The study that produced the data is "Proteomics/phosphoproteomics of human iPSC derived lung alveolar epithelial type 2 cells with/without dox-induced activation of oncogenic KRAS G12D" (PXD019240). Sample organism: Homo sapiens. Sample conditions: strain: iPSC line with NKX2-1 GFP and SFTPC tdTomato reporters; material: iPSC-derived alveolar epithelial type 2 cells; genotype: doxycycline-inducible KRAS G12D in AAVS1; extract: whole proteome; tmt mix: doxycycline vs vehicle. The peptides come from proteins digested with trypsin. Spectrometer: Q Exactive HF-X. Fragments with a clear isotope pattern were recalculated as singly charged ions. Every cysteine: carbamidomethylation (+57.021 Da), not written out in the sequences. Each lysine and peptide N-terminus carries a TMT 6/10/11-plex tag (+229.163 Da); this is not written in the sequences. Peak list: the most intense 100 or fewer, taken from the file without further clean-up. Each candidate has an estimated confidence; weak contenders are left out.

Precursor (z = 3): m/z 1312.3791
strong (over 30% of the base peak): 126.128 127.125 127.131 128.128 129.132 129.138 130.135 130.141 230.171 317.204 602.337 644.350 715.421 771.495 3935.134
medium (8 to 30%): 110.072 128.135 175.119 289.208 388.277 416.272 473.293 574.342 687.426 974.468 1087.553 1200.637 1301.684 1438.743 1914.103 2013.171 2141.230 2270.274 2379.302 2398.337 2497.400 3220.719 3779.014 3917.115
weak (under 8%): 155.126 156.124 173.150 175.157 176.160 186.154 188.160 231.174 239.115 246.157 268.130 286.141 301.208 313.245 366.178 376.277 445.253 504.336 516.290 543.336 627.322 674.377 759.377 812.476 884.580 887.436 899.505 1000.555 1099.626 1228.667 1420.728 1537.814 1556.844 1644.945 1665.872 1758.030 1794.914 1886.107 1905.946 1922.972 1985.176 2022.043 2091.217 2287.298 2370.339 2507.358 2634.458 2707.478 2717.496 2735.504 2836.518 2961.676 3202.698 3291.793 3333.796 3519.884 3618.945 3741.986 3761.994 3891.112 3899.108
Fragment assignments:
| m/z | ion |
|---|---|
| 110.072 | imm. H |
| 126.128 | reporter |
| 127.125 | reporter |
| 127.131 | reporter |
| 128.128 | reporter |
| 128.135 | reporter |
| 129.132 | reporter |
| 129.138 | reporter |
| 130.135 | reporter |
| 130.141 | reporter |
| 175.119 | y1 |
| 230.171 | whole tag |
| 231.174 | whole tag+i |
| 239.115 | internal-HT |
| 246.157 | y2 |
| 268.130 | internal-VGE-H2O |
| 286.141 | internal-VGE |
| 289.208 | a1 |
| 317.204 | b1 |
| 388.277 | a2 |
| 416.272 | b2 |
| 445.253 | y4 |
| 473.293 | b3 |
| 516.290 | y5 |
| 574.342 | a4 |
| 602.337 | b4 |
| 627.322 | y6-NH3 |
| 644.350 | y6 |
| 687.426 | a5 |
| 715.421 | b5 |
| 759.377 | y7 |
| 812.476 | b6 |
| 887.436 | y8 |
| 899.505 | b7 |
| 974.468 | y9 |
| 1000.555 | b8 |
| 1087.553 | y10 |
| 1099.626 | b9 |
| 1200.637 | y11 |
| 1228.667 | b10 |
| 1301.684 | y12 |
| 1420.728 | y13-H2O |
| 1438.743 | y13 |
| 1537.814 | y14 |
| 1556.844 | b13 |
| 1665.872 | y15 |
| 1794.914 | y16 |
| 1886.107 | a14 |
| 1905.946 | y17-NH3 |
| 1914.103 | b14 |
| 1922.972 | y17 |
| 1985.176 | a15 |
| 2013.171 | b15 |
| 2022.043 | y18 |
| 2141.230 | b16 |
| 2270.274 | b17 |
| 2370.339 | a18 |
| 2379.302 | y19 |
| 2398.337 | b18 |
| 2497.400 | b19 |
| 2507.358 | y20 |
| 2634.458 | b20 |
| 2707.478 | y22 |
| 2717.496 | b21-H2O |
| 2735.504 | b21 |
| 2836.518 | y23 |
| 2961.676 | b23 |
| 3202.698 | y27-H2O |
| 3220.719 | y27 |
| 3291.793 | b26 |
| 3333.796 | y28 |
| 3519.884 | y30 |
| 3618.945 | b29 |
| 3935.134 | precursor |
Proposed peptide: SVGELPSTVESLQKVQEQVHTLLSQDQAQAAR (prob. 99%)
Modifications: only the fixed ones | Explained intensity: 89% | Bond coverage: 30 of 31 | Species: Homo sapiens | Residues the ladder does not order: S11-L12